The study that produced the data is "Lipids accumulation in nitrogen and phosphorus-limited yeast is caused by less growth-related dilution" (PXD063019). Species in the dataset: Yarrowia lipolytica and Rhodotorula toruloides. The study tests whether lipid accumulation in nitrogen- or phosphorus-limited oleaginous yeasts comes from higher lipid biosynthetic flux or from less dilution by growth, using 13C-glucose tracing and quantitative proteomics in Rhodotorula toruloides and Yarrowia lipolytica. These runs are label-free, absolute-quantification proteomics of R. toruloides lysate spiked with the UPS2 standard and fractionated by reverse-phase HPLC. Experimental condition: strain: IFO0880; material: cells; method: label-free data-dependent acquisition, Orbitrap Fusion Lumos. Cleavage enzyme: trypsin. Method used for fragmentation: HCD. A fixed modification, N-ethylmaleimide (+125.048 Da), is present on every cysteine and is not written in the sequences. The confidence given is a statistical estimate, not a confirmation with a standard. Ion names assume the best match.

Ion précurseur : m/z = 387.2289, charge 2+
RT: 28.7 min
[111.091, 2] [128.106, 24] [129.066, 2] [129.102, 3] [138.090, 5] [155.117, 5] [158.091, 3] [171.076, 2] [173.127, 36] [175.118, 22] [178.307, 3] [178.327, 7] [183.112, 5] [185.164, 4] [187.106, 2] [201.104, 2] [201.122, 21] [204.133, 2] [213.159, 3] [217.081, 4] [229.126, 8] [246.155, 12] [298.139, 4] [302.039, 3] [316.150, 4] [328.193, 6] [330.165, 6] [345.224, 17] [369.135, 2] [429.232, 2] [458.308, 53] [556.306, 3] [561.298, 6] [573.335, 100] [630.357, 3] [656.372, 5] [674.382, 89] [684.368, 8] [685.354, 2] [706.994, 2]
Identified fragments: 158.091 [y1-NH3]; 173.127 [a2]; 175.118 [y1]; 183.112 [b2-H2O]; 185.164 [LV-CO internal]; 201.122 [b2]; 213.159 [LV internal]; 217.081 [TD internal]; 229.126 [y2-NH3]; 246.155 [y2]; 298.139 [b3-H2O]; 316.150 [b3]; 328.193 [y3-NH3]; 330.165 [TDL internal]; 345.224 [y3]; 429.232 [b4]; 458.308 [y4]; 556.306 [y5-NH3]; 573.335 [y5]; 656.372 [y6-H2O]; 674.382 [y6]
Peptide call: VTDLVAR
Reliability: 0.99
Alternatives: -
Modifications: none
Chemical formula: C33H60N10O11
Mass error: -1.4 ppm
Bond coverage: 6 of 6
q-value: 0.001
Observed mass: 772.443 Da